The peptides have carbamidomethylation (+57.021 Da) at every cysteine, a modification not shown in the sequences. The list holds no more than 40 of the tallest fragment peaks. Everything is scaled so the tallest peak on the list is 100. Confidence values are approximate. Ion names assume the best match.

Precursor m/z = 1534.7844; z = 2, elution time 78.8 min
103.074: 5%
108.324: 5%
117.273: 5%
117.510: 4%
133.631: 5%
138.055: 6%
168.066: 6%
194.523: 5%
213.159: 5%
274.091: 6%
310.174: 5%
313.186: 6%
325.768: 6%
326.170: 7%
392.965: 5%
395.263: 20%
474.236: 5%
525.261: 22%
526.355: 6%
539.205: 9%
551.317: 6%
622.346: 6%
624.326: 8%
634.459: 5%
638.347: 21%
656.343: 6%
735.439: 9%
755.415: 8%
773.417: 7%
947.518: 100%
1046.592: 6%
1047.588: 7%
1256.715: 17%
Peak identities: y2 310.174 | y4 551.317 | y5 622.346 | y6 735.439 | y8 947.518 | y9 1046.592 | y11 1256.715 | b2 213.159 | b5 526.355 | b7 773.417 | b4-H2O 395.263 | b7-H2O 755.415 | internal IAQ 313.186 | internal DPL 326.170 | internal LSIC 474.236 | internal PDIAQ 525.261 | internal PNPDD 539.205 | internal PDIAQI 638.347 | y9 13C 1047.588
Interpretation: VLLSICSLLCDPNPDDPLVPDIAQIYK (0.90)
Mods: only the fixed ones
Calculated mass: 3067.5610 Da
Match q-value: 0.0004
Measured neutral mass: 3067.554 Da
Order not fixed by the main ion series: V1-L2, L3-I5, C6-S7, L8-D16, P17-L18, P20-D21, Q24-I25, Y26-K27

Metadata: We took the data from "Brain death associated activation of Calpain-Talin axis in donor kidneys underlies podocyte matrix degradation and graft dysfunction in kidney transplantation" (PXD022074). Organism(s): Homo sapiens. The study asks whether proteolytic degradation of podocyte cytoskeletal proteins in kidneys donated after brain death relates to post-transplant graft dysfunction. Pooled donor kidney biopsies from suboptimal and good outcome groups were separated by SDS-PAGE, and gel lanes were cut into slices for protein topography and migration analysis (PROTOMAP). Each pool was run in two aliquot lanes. Recorded for this sample: run type: fraction series; material: kidney cortex biopsy, pooled; fraction: gel slice 22. Peptides were produced with trypsin as the protease. Analysis was carried out on Q Exactive HF.